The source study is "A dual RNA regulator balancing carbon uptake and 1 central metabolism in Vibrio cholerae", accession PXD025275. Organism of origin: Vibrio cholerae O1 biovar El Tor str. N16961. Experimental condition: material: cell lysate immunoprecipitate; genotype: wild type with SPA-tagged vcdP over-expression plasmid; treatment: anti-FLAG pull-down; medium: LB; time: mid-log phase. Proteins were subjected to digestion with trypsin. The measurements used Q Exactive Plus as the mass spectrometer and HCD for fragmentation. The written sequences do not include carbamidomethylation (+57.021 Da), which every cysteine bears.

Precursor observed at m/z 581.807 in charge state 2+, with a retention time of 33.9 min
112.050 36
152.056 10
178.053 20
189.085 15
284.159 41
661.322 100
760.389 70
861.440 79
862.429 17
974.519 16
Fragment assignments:
mz,ion
661.32,y5
760.39,y6 +V
861.44,y7 +T
974.52,y8 +L
189.09,b2 +TS
284.16,b3-H2O
Potential peptides:
  TSLTVTEQQR (confidence 0.90)
PTMs: none
Molecular formula: C47H83N15O19
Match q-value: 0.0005
Taxon: Vibrio cholerae
Observed mass: 1161.599 Da
Residues whose order the peaks leave open: T1-S2, T6-R10